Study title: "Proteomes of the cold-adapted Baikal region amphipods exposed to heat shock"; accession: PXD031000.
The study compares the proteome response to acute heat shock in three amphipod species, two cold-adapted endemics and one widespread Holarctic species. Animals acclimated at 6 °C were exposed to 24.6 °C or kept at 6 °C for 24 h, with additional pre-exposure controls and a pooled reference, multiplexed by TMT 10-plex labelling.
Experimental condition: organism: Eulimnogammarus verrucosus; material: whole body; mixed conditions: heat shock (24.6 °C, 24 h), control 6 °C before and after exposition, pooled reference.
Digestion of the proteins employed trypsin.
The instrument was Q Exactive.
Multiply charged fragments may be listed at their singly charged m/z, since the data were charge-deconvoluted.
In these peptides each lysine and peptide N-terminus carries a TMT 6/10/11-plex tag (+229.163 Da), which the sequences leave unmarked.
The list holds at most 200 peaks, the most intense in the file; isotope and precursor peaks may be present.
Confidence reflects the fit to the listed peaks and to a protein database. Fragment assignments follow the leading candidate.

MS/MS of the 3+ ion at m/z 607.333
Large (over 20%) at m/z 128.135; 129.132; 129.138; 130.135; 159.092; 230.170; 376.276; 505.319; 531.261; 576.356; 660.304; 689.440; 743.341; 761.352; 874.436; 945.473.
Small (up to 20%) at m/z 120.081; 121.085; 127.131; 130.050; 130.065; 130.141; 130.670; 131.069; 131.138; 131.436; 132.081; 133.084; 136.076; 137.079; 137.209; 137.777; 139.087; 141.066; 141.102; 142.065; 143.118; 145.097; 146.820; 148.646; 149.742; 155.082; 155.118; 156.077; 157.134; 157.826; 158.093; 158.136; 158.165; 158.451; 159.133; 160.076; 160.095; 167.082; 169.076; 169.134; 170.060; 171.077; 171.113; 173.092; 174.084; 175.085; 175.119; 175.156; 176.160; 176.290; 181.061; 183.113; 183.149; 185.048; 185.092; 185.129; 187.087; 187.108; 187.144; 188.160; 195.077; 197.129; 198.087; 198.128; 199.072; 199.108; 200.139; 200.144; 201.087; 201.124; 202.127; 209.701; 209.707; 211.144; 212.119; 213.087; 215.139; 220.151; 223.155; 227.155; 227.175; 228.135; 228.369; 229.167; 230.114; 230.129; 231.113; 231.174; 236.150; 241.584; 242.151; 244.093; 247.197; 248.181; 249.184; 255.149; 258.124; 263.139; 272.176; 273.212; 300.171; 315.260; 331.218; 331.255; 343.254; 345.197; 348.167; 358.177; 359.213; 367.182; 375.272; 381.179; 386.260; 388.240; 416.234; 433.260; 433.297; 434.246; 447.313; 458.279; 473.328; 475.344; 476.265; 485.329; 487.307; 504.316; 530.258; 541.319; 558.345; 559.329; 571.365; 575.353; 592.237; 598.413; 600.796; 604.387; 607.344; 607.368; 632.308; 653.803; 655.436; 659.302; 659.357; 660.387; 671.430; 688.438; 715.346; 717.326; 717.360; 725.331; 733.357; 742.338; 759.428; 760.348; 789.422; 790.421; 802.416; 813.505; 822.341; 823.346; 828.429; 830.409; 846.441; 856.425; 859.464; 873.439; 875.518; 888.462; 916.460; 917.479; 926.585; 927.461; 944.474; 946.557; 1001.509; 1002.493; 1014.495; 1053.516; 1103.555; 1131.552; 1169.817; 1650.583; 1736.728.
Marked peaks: 376.276 -> y1; 505.319 -> y2; 576.356 -> y3; 689.440 -> y4; 875.518 -> y5; 946.557 -> y6; 345.197 -> b1; 416.234 -> b2; 531.261 -> b3; 660.304 -> b4; 761.352 -> b5; 874.436 -> b6; 945.473 -> b7; 1131.552 -> b8; 487.307 -> y2-H2O; 558.345 -> y3-H2O; 559.329 -> y3-NH3; 671.430 -> y4-H2O; 743.341 -> b5-H2O; 856.425 -> b6-H2O; 927.461 -> b7-H2O; 388.240 -> a2; 632.308 -> a4; 733.357 -> a5; 846.441 -> a6; 917.479 -> a7; 1103.555 -> a8; 157.134 -> internal-IA-CO; 173.092 -> internal-AE-CO; 185.129 -> internal-IA; 187.144 -> internal-TI-CO; 197.129 -> internal-TI-H2O; 201.087 -> internal-AE; 215.139 -> internal-TI; 230.129 -> internal-AW-CO; 258.124 -> internal-AW; 272.176 -> internal-WI-CO; 300.171 -> internal-WI; 159.092 -> W immonium; 230.170 -> cleaved tag; 127.131 -> tag reporter; 128.135 -> tag reporter; 129.132 -> tag reporter; 129.138 -> tag reporter; 130.135 -> tag reporter; 130.141 -> tag reporter; 131.138 -> tag reporter; 158.136 -> internal-IA-CO iso1; 160.095 -> W immonium iso1; 231.174 -> cleaved tag iso1
Putative IDs:
1. DADETIAWIAEK (99%)
Modifications: only the fixed ones
Molecular formula: C76[13C]8H132N16[15N]2O26
Explained intensity: 81%
Bonds covered: 11 of 11
Measured neutral mass: 1818.977 Da
Order not shown by the fragments: none